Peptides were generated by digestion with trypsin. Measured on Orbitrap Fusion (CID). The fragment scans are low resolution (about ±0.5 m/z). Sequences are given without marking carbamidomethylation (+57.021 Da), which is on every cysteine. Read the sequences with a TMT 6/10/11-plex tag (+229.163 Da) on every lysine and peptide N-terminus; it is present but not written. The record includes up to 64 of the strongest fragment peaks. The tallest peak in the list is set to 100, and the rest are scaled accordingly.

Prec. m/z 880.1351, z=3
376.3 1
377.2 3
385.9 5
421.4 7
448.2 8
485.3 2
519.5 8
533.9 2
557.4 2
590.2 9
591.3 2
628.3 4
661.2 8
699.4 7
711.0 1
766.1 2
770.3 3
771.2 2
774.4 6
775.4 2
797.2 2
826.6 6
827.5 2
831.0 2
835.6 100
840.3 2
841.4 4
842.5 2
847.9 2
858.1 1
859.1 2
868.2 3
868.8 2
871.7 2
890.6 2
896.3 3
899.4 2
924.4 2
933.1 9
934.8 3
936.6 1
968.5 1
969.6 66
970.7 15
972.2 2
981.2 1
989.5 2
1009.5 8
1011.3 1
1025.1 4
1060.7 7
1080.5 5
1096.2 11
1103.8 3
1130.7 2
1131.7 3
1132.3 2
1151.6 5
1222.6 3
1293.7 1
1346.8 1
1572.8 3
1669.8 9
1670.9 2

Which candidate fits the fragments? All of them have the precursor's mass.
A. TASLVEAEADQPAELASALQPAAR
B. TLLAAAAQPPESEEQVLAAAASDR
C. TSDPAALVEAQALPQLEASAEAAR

(B)
Per candidate, the matched b and y ions number 1 for A, 19 for B and 3 for C.

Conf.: secure, 99%
Fragment annotation:
377.2: y3
448.2: y4
590.2: y6
661.2: y7
774.4: y8
1572.8: y15
1669.8: y16
835.6: y16(2+)
899.4: y17(2+)
934.8: y18(2+)
628.3: b4
699.4: b5
770.3: b6
841.4: b7
969.6: b8
933.1: b16(2+)
989.5: b17(2+)
1025.1: b18(2+)
1060.7: b19(2+)
1096.2: b20(2+)
1131.7: b21(2+)
826.6: y16-H2O(2+)
591.3: y6 M+1
771.2: b6 M+1
775.4: y8 M+1
842.5: b7 M+1
1670.9: y16 M+1